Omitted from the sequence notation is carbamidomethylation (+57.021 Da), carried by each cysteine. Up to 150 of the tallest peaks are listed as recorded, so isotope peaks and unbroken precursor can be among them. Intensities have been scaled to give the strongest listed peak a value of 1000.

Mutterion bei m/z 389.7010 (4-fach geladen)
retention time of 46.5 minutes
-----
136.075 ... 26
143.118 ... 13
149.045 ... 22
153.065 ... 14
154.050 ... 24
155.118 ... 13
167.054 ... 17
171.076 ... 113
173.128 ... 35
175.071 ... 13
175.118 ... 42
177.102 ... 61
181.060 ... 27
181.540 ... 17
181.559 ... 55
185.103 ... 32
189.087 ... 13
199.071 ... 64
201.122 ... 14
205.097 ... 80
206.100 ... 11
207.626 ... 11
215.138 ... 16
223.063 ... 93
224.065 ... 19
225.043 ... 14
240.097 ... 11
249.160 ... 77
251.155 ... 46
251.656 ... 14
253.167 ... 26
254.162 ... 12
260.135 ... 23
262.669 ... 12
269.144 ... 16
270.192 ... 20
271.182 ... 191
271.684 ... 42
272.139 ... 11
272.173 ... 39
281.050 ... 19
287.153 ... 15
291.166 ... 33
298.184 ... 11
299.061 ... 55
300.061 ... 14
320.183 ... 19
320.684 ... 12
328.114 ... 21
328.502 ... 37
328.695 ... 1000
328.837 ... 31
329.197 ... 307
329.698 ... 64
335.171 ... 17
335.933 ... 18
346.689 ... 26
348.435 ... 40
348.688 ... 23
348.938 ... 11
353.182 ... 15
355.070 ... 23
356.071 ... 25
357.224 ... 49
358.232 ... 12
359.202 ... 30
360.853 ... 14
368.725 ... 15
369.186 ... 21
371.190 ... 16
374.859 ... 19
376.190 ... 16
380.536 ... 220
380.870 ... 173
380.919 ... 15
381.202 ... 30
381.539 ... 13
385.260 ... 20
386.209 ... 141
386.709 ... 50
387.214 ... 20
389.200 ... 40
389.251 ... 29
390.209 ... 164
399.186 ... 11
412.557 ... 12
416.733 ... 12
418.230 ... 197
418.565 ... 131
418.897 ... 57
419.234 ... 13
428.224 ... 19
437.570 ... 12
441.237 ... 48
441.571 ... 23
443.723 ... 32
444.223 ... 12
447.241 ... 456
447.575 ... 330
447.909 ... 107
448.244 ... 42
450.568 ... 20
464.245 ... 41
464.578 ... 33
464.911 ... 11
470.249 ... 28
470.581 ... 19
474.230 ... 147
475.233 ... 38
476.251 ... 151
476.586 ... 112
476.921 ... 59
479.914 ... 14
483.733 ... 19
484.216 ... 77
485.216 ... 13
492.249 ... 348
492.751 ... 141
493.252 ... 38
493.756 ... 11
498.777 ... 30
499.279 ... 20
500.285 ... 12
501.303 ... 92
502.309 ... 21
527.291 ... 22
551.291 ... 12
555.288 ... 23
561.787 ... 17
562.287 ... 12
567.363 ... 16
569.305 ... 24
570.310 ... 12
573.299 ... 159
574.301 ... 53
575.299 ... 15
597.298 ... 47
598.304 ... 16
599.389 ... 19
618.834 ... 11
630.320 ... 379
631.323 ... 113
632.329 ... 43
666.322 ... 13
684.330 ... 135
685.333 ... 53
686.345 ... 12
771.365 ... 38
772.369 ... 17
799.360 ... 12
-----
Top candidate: ESSLRPDDDRIPR - almost certain, 99%
Mods: none; Elemental formula: C63H106N22O24; Calculated monoisotopic mass: 1554.7750 Da; Error: -0.1 ppm; Explained intensity: 62%; Bond coverage: 12 of 12; From protein: Eukaryotic translation initiation factor 3 subunit A (Eif3a, P23116); Measured neutral mass: 1554.775 Da; Residues whose order the peaks leave open: none
Annotation: 328.695 [y(5)++], 447.241 [y(11)+++], 492.249 [y(8)++], 447.575 [y(11)+++ 13C], 329.197 [y(5)++ 13C], 380.536 [y(9)+++], 418.230 [y(10)+++], 271.182 [y(4)++], 380.870 [y(9)+++ 13C], 573.299 [b(5)], 476.251 [y(12)+++], 492.751 [y(8)++ 13C], 386.209 [y(6)++], 418.565 [y(10)+++ 13C], 476.586 [y(12)+++ 13C], 447.909 [y(11)+++ 13C2], 484.216 [int. RPDD], 329.698 [y(5)++ 13C2], 199.071 [b(2)-H2O], 476.921 [y(12)+++ 13C2], 418.897 [y(10)+++ 13C2], 574.301 [b(5) 13C], 386.709 [y(6)++ 13C], 357.224 [int. SLR], 175.118 [y(1)], 271.684 [y(4)++ 13C], 448.244 [y(11)+++ 13C3], 272.173 [y(2)], 493.252 [y(8)++ 13C2], 328.502 [y(8)+++], 173.128 [int. SL-CO], 443.723 [y(7)++], 328.837 [y(8)+++ 13C], 381.202 [y(9)+++ 13C2], 555.288 [b(5)-H2O], 369.186 [int. RPD], 328.114 [int. PDD], 385.260 [y(3)], 270.192 [int. LR], 387.214 [y(6)++ 13C2], 320.183 [y(5)-NH3++], 483.733 [y(8)-NH3++], 561.787 [y(9)-NH3++], 287.153 [b(5)++], 201.122 [int. SL], 419.234 [y(10)+++ 13C3], 485.216 [int. RPDD 13C], 175.071 [int. SS], 189.087 [a(2)], 381.539 [y(9)+++ 13C3], 444.223 [y(7)++ 13C], 254.162 [y(2)-H2O], 562.287 [y(9)-NH3++ 13C], 320.684 [y(5)-NH3++ 13C], 262.669 [y(4)-NH3++], 399.186 [b(4)-H2O], 493.756 [y(8)++ 13C3]

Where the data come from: The sample was prepared from Mus musculus. Experimental condition: strain: immortalized bone-marrow-derived macrophages (iBMDM); material: cells; genotype: wild type; treatment: Pam3CSK4 priming then transfected Kdo2-lipid A (double stimulation); time: 6 h priming then 24 h transfection. Proteolysis: trypsin. Instrument: LTQ Orbitrap Elite; fragmentation: HCD.